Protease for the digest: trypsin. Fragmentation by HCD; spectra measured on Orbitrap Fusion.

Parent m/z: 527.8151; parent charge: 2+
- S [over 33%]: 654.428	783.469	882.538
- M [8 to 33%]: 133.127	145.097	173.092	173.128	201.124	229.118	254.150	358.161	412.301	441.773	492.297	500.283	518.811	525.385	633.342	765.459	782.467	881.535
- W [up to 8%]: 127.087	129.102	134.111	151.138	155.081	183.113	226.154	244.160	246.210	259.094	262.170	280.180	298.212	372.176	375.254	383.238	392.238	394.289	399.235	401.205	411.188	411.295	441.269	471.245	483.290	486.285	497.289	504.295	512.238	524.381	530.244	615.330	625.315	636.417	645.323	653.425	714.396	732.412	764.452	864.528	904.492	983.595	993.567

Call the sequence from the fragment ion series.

The precursor m/z of 527.8151 at charge 2+ translates to a neutral mass of 1053.616 Da.

y ions: C-terminus first, starting mass water plus a proton (19.018):
y1 151.138: +132.120 = K(+4.03)
y2 280.180: +129.042 = E
y3 412.301: +132.121 = K(+4.03)
y4 525.385: +113.084 = L/I
y5 654.428: +129.043 = E
y6 783.469: +129.041 = E
y7 882.538: +99.069 = V
y8 983.595: +101.057 = T
From the last y ion to the whole peptide (MH+): 71.03 = A

Start at 1.007 (a proton) and follow the b series from the N-terminus:
b2 173.092: +172.085 = maybe A + T; order not shown
b4 401.205: +228.113 = maybe D + L/I, or E + V, or M + P; order not shown
b5 530.244: +129.039 = E
b 904.492: +374.248 = residues not identified by this step
Taking water and the last b ion from MH+ leaves 132.12 = K(+4.03)

The matched peptide is ATVEELK[Label:2H(4)]EK[Label:2H(4)], calculated mass 1053.616 Da. The ladders do not distinguish L from I.

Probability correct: 99%
Peak annotations: 133.127 [y1-H2O] | 134.111 [y1-NH3] | 145.097 [a2] | 151.138 [y1] | 155.081 [b2-H2O] | 173.092 [b2] | 173.128 [int TV-CO] | 183.113 [int TV-H2O] | 201.124 [int TV] | 229.118 [int VE] | 246.210 [int LK[Label:2H(4)]] | 254.150 [b3-H2O] | 259.094 [int EE] | 262.170 [y2-H2O] | 280.180 [y2] | 358.161 [int VEE] | 372.176 [int EEL] | 375.254 [int ELK[Label:2H(4)]] | 392.238 [y6++] | 394.289 [y3-H2O] | 401.205 [b4] | 412.301 [y3] | 441.773 [y7++] | 471.245 [int VEEL] | 483.290 [y8-H2O++] | 492.297 [y8++] | 504.295 [int EELK[Label:2H(4)]] | 512.238 [b5-H2O] | 518.811 [prec-H2O++] | 525.385 [y4] | 530.244 [b5] | 625.315 [b6-H2O] | 636.417 [y5-H2O] | 654.428 [y5] | 765.459 [y6-H2O] | 783.469 [y6] | 864.528 [y7-H2O] | 882.538 [y7] | 904.492 [b8] | 983.595 [y8]